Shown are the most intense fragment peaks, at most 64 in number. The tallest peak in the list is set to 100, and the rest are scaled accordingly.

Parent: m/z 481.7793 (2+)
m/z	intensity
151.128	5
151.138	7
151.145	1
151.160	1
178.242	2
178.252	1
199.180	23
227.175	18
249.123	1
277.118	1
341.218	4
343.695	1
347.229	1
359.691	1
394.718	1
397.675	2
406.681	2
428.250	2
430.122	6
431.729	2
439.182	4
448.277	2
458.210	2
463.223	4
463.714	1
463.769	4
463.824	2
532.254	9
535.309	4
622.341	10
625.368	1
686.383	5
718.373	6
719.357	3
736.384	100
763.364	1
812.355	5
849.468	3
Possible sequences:
1. IINSSTSIK (99%)
Modifications: none
Theoretical neutral mass: 961.5444 Da
Precursor error: -0.4 ppm
Bonds covered: 6 of 8
Protein: Histone-lysine N-methyltransferase SETDB2 (SETDB2, Q96T68)
Protein positions: 61-69
Taxon: Homo sapiens
Residues whose order the peaks leave open: S7-K9
Fragment assignments:
m/z 199.18: a2
m/z 227.18: b2
m/z 341.22: b3
m/z 347.23: y3
m/z 359.69: y7-18^2+
m/z 428.25: b4
m/z 448.28: y4
m/z 535.31: y5
m/z 622.34: y6
m/z 718.37: y7-18
m/z 719.36: y7-17
m/z 736.38: y7
m/z 849.47: y8

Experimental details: The sample derives from Homo sapiens. The sample: material: CD34-enriched hematopoietic progenitor cells from mobilized blood; clinical group: benign (no hematological malignancy); extract: HLA class I peptides (W6/32 immunoaffinity); method: nano-LC-MS/MS, Orbitrap Fusion Lumos, CID, positive. The peptides were not produced by a protease digestion step. Fragmentation was carried out by CID.